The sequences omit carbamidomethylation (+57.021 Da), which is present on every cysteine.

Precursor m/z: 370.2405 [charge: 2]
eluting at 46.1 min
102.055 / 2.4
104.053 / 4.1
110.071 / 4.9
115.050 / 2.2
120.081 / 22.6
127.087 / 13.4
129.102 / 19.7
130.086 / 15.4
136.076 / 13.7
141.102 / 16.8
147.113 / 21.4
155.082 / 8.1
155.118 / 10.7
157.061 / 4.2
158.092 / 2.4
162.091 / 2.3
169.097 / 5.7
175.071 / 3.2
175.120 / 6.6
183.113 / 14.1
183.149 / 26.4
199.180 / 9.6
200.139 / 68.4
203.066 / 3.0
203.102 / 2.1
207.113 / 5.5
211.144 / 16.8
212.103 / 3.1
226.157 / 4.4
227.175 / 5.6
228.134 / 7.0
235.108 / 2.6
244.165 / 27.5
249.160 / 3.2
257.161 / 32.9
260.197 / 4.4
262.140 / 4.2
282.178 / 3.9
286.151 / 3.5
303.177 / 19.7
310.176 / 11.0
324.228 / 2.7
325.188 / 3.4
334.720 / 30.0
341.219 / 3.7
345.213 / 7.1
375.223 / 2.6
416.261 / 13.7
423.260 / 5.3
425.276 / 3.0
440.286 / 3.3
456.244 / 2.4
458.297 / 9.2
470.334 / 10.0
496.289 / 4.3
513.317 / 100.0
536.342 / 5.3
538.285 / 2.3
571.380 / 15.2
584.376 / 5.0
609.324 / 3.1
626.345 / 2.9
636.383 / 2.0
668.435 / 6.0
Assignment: APLITPK
Certainty: 0.99
Molecular formula: C35H62N8O9 | Precursor mass error: +3.3 ppm | Backbone bonds with an ion: 6 of 6 | Order not fixed by the main ion series: none
Annotation: y1-H2O = 129.102, y1-NH3 = 130.086, a2 = 141.102, y1 = 147.113, b2 = 169.097, y2-H2O = 226.157, y2 = 244.165, b3 = 282.178, int. PLI = 324.228, y6++ = 334.720, y3 = 345.213, int. PLIT = 425.276, y4-H2O = 440.286, y4 = 458.297, y5 = 571.380, y6 = 668.435

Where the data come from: Protein digestion was performed with trypsin. Note that fragmentation was by HCD.